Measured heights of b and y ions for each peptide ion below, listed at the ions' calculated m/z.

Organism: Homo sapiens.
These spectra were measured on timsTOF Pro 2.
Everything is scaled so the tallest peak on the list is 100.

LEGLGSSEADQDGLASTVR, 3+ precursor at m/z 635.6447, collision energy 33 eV
243.134  7 "b2"; 274.187  18 "y2"; 300.155  6 "b3";
375.235  17 "y3"; 413.239  13 "b4"; 462.267  56 "y4";
533.304  100 "y5"; 557.293  19 "b6"; 631.305  26 "y12^2";
646.388  30 "y6"; 703.410  52 "y7"; 818.437  18 "y8";
946.495  22 "y9"; 959.432  6 "b10"; 1061.522  14 "y10";
1259.539  6 "b13"

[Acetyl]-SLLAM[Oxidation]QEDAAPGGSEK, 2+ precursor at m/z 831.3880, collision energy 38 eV
276.155  30 "y2"; 356.218  26 "b3"; 420.209  32 "y4";
831.384  100 "y9"; 831.392  71 "b7"; 1386.621  6 "b14";
1515.663  7 "b15"

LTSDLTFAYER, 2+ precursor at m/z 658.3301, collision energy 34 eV
304.162  72 "y2"; 417.198  29 "b4"; 467.225  80 "y3";
538.262  28 "y4"; 631.330  61 "b6"; 685.330  100 "y5";
786.378  76 "y6"; 899.462  27 "y7"; 1014.489  29 "y8";
1101.521  73 "y9"; 1202.569  57 "y10"

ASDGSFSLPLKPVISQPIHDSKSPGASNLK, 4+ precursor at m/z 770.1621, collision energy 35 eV
331.125  95 "b4"; 343.695  55 "y7^2"; 387.211  93 "y8^2";
418.157  69 "b5"; 461.272  27 "y4"; 620.818  36 "y12^2";
652.257  38 "b7"; 677.360  80 "y13^2"; 686.383  14 "y7";
725.886  69 "y14^2"; 765.341  28 "b8"; 773.415  13 "y8";
833.431  59 "y16^2"; 901.510  87 "y9"; 975.478  72 "b10";
988.034  45 "y19^2"; 988.036  65 "b19^2"; 988.542  100 "y10";
1052.081  47 "y20^2"; 1103.569  12 "y11"; 1103.573  62 "b11";
1157.150  38 "y22^2"; 1240.628  36 "y12"; 1374.258  56 "y26^2";
1450.765  26 "y14"

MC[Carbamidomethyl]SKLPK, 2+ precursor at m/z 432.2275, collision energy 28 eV
244.166  80 "y2"; 292.078  77 "b2"; 357.250  82 "y3";
379.110  47 "b3"; 485.345  13 "y4"; 507.205  42 "b4";
572.377  94 "y5"; 620.289  100 "b5"; 732.407  52 "y6"

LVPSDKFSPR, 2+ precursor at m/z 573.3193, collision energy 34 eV
359.204  76 "y3"; 506.272  100 "y4"; 634.367  61 "y5";
749.394  56 "y6"; 836.426  73 "y7"; 874.467  33 "b8";
933.479  84 "y8"

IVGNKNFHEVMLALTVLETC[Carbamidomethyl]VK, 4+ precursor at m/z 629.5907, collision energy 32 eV
406.212  30 "y3"; 520.270  100 "b9^2"; 569.804  69 "b10^2";
635.324  94 "b11^2"; 636.302  31 "y5"; 691.866  44 "b12^2";
727.385  37 "b13^2"; 749.386  24 "y6"; 773.430  68 "b7";
949.502  25 "y8"; 1138.600  23 "b10"